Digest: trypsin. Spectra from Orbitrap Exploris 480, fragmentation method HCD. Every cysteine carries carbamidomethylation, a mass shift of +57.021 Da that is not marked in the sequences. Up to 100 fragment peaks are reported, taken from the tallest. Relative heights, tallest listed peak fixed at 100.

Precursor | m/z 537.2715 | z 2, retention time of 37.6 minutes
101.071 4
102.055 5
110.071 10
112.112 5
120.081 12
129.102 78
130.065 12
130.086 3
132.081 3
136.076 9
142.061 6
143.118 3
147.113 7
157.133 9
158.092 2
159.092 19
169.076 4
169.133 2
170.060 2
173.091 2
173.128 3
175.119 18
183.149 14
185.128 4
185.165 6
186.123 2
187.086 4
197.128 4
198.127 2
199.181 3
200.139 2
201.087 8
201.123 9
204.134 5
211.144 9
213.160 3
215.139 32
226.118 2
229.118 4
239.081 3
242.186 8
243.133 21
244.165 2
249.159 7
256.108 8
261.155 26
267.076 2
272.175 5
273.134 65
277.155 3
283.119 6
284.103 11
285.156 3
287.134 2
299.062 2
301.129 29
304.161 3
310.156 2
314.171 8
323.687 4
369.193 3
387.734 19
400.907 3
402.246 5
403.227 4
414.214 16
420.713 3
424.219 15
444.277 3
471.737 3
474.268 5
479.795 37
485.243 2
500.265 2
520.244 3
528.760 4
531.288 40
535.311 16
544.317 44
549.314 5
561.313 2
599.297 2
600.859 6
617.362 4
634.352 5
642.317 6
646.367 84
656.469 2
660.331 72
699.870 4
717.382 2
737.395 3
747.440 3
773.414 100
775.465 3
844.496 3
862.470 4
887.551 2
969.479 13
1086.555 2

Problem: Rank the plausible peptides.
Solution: NWLEGAVER
Posterior probability: 99%
Alternatives: none close

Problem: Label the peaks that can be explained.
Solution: Imm-E (102.055), y1-NH3 (158.092), Imm-W (159.092), y1 (175.119), a2 (273.134), b2-H2O (283.119), b2-NH3 (284.103), y2-NH3 (287.134), b2 (301.129), y2 (304.161), y3 (403.227), b3 (414.214), y8-NH3 2+ (471.737), y4 (474.268), parent-NH3 2+ (528.760), y5 (531.288), y6-H2O (642.317), y6 (660.331), y7 (773.414)

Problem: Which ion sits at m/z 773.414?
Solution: Peak at m/z 773.414, assigned y7: the last 7 residues (LEGAVER), charge 1+.